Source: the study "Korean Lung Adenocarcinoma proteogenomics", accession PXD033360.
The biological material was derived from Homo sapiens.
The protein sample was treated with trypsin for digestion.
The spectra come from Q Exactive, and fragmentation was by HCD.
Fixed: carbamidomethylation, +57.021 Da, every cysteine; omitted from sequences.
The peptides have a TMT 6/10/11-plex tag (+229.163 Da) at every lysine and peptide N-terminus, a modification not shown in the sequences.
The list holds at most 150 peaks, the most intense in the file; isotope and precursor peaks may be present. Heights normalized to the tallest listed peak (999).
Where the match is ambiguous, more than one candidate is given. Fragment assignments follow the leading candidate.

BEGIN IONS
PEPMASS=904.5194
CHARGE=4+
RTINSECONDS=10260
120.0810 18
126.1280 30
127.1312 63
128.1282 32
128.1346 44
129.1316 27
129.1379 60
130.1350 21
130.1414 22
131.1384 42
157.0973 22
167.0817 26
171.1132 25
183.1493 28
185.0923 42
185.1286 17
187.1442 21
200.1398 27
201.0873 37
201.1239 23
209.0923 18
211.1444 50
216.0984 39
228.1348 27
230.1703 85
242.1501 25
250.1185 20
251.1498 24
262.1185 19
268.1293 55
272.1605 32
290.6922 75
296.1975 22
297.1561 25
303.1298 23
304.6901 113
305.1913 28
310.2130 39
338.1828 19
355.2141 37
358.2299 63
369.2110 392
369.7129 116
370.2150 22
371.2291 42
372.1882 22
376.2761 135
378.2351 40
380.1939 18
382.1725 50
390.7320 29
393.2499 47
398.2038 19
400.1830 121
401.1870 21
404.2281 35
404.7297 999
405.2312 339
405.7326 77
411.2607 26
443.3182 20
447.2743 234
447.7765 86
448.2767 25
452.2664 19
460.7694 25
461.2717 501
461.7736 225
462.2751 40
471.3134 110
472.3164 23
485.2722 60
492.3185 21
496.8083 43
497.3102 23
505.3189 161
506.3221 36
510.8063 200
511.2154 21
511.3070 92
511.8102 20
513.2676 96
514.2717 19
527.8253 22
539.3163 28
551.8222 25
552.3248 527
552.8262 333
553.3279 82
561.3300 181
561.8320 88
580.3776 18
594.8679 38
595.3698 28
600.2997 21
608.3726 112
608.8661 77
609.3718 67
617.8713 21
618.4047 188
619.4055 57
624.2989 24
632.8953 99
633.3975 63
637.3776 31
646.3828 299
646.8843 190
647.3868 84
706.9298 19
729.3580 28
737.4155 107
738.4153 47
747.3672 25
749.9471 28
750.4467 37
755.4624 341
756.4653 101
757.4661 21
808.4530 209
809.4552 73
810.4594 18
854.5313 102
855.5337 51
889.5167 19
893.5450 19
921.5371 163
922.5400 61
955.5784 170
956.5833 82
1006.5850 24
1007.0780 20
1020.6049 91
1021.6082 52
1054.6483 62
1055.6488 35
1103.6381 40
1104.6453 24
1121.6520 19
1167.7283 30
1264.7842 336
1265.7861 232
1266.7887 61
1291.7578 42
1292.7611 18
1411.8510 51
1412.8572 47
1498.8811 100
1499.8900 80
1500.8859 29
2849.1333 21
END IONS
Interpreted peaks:
y1+ 376.2761
y2+ 505.3189
y3+ 618.4047
y4+ 755.4624
y4++ 378.2351
y5+ 854.5313
y6+ 955.5784
y7+ 1054.6483
y7++ 527.8253
y8+ 1167.7283
y9+ 1264.7842
y9++ 632.8953
y10+ 1411.8510
y11+ 1498.8811
y11++ 749.9471
b1+ 358.2299
b2+ 471.3134
b3+ 608.3726
b3++ 304.6901
b4+ 737.4155
b4++ 369.2110
b5+ 808.4530
b5++ 404.7297
b6+ 921.5371
b6++ 461.2717
b7+ 1020.6049
b7++ 510.8063
b8+ 1121.6520
b8++ 561.3300
b9++ 617.8713
b10+ 1291.7578
b10++ 646.3828
b6-H2O++ 452.2664
b8-H2O+ 1103.6381
b8-H2O++ 552.3248
b9-H2O++ 608.8661
b10-H2O++ 637.3776
a2+ 443.3182
a3+ 580.3776
a6+ 893.5450
int PS-CO 157.0973
int PS-H2O 167.0817
int LG 171.1132
int PL-CO 183.1493
int PS 185.0923
int AI 185.1286
int NI-CO 200.1398
int EA 201.0873
int VT 201.1239
int PL 211.1444
int TN 216.0984
int NI 228.1348
int GLA 242.1501
int LH 251.1498
int TLG 272.1605
int STN 303.1298
int PLV 310.2130
int TVH 338.1828
int VTLG 371.2291
int LHE 380.1939
int PSTN 400.1830
int PLVT 411.2607
int PSTNI 513.2676
int PSTNIS 600.2997
int PLVTVH 647.3868
Imm-F 120.0810
whole tag 230.1703
reporter 126.1280
reporter 127.1312
reporter 128.1282
reporter 128.1346
reporter 129.1316
reporter 129.1379
reporter 130.1350
reporter 130.1414
reporter 131.1384
b3++ isotope 305.1913
b4++ isotope 369.7129
b4++ 2nd isotope 370.2150
int PSTN isotope 401.1870
b5++ isotope 405.2312
b5++ 2nd isotope 405.7326
b6++ isotope 461.7736
b6++ 2nd isotope 462.2751
b2+ isotope 472.3164
y2+ isotope 506.3221
b7++ isotope 511.3070
b7++ 2nd isotope 511.8102
int PSTNI isotope 514.2717
b8-H2O++ isotope 552.8262
b8-H2O++ 2nd isotope 553.3279
b8++ isotope 561.8320
b9-H2O++ isotope 609.3718
y3+ isotope 619.4055
y9++ isotope 633.3975
b10++ isotope 646.8843
b4+ isotope 738.4153
y11++ isotope 750.4467
y4+ isotope 756.4653
y4+ 2nd isotope 757.4661
b5+ isotope 809.4552
b5+ 2nd isotope 810.4594
y5+ isotope 855.5337
b6+ isotope 922.5400
y6+ isotope 956.5833
b7+ isotope 1021.6082
y7+ isotope 1055.6488
b8-H2O+ isotope 1104.6453
y9+ isotope 1265.7861
y9+ 2nd isotope 1266.7887
b10+ isotope 1292.7611
y10+ isotope 1412.8572
y11+ isotope 1499.8900
y11+ 2nd isotope 1500.8859
Plausible peptides: {"QLHEAIVTLGLAEPSTNISFPLVTVHLEK": "confident"}
PTMs: only the fixed ones
Elemental formula: C160[13C]8H274N38[15N]2O47
Monoisotopic mass: 3614.0489 Da
Precursor mass error: -0.1 ppm
Intensity explained: 89%
Backbone bonds with an ion: 21 of 28
Protein match: Leucine-rich PPR motif-containing protein, mitochondrial (LRPPRC, P42704)
Protein positions: 807-835
Species: Homo sapiens
Measured neutral mass: 3614.048 Da
Residues whose order the peaks leave open: L11-I18